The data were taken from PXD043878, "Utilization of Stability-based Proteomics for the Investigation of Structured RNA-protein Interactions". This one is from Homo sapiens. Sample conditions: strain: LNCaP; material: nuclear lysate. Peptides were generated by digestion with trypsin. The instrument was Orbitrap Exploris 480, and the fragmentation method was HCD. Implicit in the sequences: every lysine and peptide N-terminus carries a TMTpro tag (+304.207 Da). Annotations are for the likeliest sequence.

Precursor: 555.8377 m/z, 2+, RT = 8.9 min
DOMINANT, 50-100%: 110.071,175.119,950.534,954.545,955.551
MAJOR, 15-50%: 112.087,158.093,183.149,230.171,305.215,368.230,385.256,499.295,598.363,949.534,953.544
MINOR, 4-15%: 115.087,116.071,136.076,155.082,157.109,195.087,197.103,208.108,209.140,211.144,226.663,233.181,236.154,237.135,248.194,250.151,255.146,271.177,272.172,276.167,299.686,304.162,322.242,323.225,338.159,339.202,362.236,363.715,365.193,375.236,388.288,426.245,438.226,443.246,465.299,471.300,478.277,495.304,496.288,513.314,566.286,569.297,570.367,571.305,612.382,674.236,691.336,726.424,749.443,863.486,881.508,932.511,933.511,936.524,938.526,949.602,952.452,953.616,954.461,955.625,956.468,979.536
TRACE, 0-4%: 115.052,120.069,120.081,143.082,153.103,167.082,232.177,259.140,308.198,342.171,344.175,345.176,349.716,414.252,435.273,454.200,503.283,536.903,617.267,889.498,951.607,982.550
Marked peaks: 175.119 y1; 385.256 y3; 513.314 y4; 612.382 y5; 749.443 y6; 362.236 b1; 499.295 b2; 598.363 b3; 726.424 b4; 363.715 b4 2+; 157.109 y1-H2O; 158.093 y1-NH3; 271.177 y2-NH3; 368.230 y3-NH3; 495.304 y4-H2O; 496.288 y4-NH3; 471.300 a2; 570.367 a3; 339.202 internal-QPI; 365.193 internal-HVQ; 110.071 immonium H; 112.087 immonium R-NH3; 305.215 tag ion
Interpretation: GHVQPIR
Estimated confidence: 99%
Not ruled out: none
Calculated mass: 1109.6630 Da; Error: -2.0 ppm; Intensity explained: 37%; Bonds covered: 5 of 6; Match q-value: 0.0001